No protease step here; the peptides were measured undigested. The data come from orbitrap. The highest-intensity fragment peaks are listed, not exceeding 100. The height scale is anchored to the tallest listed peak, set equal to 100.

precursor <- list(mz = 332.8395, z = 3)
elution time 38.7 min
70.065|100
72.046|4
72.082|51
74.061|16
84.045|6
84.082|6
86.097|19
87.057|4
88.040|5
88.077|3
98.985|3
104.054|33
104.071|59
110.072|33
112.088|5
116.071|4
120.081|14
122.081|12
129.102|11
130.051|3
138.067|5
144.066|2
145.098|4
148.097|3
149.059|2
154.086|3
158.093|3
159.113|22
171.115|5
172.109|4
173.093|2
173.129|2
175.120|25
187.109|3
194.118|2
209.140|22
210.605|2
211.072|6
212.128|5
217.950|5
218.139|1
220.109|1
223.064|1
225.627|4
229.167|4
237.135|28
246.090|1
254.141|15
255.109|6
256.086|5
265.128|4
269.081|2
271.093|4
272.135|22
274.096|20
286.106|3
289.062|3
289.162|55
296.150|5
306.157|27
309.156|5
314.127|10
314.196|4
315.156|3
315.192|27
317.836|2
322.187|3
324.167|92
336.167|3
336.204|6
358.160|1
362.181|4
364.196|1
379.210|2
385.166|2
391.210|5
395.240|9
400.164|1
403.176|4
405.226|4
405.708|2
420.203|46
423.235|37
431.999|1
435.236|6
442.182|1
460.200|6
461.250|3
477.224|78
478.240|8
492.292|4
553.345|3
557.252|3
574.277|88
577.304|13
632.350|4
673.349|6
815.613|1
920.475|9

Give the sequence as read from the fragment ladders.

The precursor m/z of 332.8395 at charge 3+ translates to a neutral mass of 995.497 Da.

y series read C-terminus first; origin at water plus a proton (19.018):
y1 175.120: +156.102 = R
y2 289.162: +114.042 = N
y3 420.203: +131.041 = M
y4 477.224: +57.021 = G
y5 574.277: +97.053 = P
y6 673.349: +99.072 = V
Gap from the last y ion to MH+: 323.15 = perhaps H + W (order unknown)

b series (read from the N-terminus; start 1.007, a proton):
b2 187.109: +186.102 = perhaps S + V (order unknown)
b3 324.167: +137.058 = H
b4 423.235: +99.068 = V
b6 577.304: +154.069 = perhaps G + P (order unknown)
The gap from the last b ion to the whole peptide (MH+, less water) is 401.19, which corresponds to a gap (residues unknown)

These singly charged ions give only part of the sequence: [186.102 Da]HVPGMNR.

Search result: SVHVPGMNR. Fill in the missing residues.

The gap of 186.102 is SV, calculated 186.100.
Peptide mass: 995.497 Da (calculated).

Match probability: 99%
Peak annotations: 70.065 [P immonium] | 324.167 [b(3)] | 574.277 [y(5)] | 477.224 [y(4)] | 289.162 [y(2)] | 72.082 [V immonium] | 420.203 [y(3)] | 423.235 [b(4)] | 110.072 [H immonium] | 104.054 [M immonium] | 237.135 [int VH] | 306.157 [b(3)-H2O] | 175.120 [y(1)] | 159.113 [a(2)] | 272.135 [y(2)-NH3] | 209.140 [int VH-CO] | 577.304 [b(6)] | 395.240 [a(4)] | 336.204 [int VHV] | 673.349 [y(6)] | 460.200 [y(4)-NH3] | 112.088 [R-NH3 immonium] | 391.210 [int HVPG] | 405.226 [b(4)-H2O] | 87.057 [N immonium] | 403.176 [y(3)-NH3] | 557.252 [y(5)-NH3] | 187.109 [b(2)] | 158.093 [y(1)-NH3] | 405.708 [y(7)^2] | 210.605 [y(3)^2] | 400.164 [int PGMN] | 246.090 [int MN]